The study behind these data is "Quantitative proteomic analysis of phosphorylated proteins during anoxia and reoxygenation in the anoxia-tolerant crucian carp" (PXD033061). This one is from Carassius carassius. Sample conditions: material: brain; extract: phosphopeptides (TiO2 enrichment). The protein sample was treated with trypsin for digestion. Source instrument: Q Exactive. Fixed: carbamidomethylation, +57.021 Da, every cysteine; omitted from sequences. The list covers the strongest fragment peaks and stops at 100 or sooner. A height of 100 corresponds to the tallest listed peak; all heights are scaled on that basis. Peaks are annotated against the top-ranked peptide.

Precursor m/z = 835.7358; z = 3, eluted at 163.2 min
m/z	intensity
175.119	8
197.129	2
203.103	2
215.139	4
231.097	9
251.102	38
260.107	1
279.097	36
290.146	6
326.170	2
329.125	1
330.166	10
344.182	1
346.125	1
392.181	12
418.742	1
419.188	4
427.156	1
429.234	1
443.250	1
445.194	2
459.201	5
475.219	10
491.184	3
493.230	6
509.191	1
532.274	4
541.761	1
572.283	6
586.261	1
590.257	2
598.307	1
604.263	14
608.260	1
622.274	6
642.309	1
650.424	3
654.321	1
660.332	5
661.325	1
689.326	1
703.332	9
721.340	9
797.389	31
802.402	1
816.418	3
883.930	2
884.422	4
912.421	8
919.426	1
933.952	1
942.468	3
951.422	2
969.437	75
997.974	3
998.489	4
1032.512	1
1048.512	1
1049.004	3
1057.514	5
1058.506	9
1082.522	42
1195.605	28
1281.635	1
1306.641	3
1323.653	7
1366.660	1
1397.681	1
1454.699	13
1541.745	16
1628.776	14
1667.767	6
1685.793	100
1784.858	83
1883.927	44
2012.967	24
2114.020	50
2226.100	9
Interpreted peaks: y1 = 175.119; internal IT-H2O = 197.129; internal TE-CO = 203.103; internal IT = 215.139; internal TE = 231.097; a2 = 251.102; internal MQ = 260.107; b2 = 279.097; y2 = 290.146; internal ITE-H2O = 326.170; internal TEV = 330.166; internal ITE = 344.182; b3 = 392.181; y3 = 419.188; internal TEVV = 429.234; internal ITEV = 443.250; b4-H2O = 475.219; b4 = 493.230; y4 = 532.274; y9^2 = 541.761; y10^2 = 598.307; b5-H2O = 604.263; b5 = 622.274; y5 = 660.332; b6-H2O = 703.332; b6 = 721.340; y6 = 797.389; b7-H2O = 802.402; y16-H2O^2 = 883.930; y16-NH3^2 = 884.422; y7 = 912.421; y17-NH3^2 = 933.952; y17^2 = 942.468; y8-H2O = 951.422; y8 = 969.437; y19-H2O^2 = 1048.512; y19-NH3^2 = 1049.004; y19^2 = 1057.514; y9 = 1082.522; y10 = 1195.605; y11-NH3 = 1306.641; y12 = 1454.699; y13 = 1541.745; y14 = 1628.776; y15-H2O = 1667.767; y15 = 1685.793; y16 = 1784.858; y17 = 1883.927; y18 = 2012.967; y19 = 2114.020
Interpretation: DYITEVVGSSMQLIGDHQLEDR (99%)
Modifications: none | Formula: C106H169N29O39S | Theoretical neutral mass: 2504.1853 Da | Bond coverage: 19 of 21 | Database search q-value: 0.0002 | Neutral mass: 2504.186 Da